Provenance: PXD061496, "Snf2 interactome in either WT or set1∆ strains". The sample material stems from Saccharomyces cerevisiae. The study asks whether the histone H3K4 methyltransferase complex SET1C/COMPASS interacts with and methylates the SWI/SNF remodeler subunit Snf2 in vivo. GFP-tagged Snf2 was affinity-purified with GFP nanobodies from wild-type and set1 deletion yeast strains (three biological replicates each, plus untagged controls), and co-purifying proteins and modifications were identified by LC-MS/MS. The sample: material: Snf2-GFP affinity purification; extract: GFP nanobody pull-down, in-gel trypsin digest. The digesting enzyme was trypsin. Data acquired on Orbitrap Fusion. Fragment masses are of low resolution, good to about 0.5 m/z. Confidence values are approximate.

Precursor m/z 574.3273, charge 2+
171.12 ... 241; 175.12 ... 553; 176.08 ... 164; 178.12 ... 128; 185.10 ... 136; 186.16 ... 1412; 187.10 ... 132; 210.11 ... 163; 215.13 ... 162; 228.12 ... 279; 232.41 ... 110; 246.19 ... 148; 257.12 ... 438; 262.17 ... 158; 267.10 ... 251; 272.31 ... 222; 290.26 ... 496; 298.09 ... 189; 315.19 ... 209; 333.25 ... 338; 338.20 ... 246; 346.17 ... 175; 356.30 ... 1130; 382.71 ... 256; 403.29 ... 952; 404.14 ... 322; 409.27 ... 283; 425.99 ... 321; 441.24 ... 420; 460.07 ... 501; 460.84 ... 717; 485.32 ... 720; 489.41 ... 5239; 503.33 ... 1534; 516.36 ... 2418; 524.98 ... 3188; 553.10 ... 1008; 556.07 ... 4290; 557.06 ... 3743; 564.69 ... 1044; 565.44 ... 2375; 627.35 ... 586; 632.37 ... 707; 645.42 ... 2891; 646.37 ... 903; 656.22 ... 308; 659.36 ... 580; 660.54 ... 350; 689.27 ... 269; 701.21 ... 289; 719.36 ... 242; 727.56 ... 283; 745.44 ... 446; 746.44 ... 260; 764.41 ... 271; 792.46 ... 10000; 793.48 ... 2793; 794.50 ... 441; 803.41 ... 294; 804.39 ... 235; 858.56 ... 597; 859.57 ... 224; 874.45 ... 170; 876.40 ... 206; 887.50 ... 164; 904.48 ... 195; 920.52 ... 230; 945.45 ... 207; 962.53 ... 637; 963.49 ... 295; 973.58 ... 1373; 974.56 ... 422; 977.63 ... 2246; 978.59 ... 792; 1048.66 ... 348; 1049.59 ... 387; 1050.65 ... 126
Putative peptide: VAGKFELLDR
Conf.: near certain
Molecular formula: C52H86N14O15
Calculated monoisotopic mass: 1146.6397 Da
Bonds covered: 9 of 9
Precursor neutral mass: 1146.640 Da
Residues the ladder does not order: none
Peak assignments: 792.46 y6; 489.41 y8^2; 524.98 y9^2; 645.42 y5; 793.48 y6+i; 516.36 y4; 565.44 prec-18^2; 977.63 y8; 503.33 b5; 973.58 b9; 356.30 b4; 403.29 y3; 646.37 y5+i; 978.59 y8+i; 485.32 b5-18; 460.84 y7^2; 632.37 b6; 858.56 b8; 627.35 y5-18; 175.12 y1; 290.26 y2; 745.44 b7; 974.56 b9+i; 1048.66 y9; 404.14 y3+i; 727.56 b7-18; 228.12 b3; 746.44 b7+i; 338.20 b4-18; 171.12 b2; 920.52 y7; 859.57 b8+i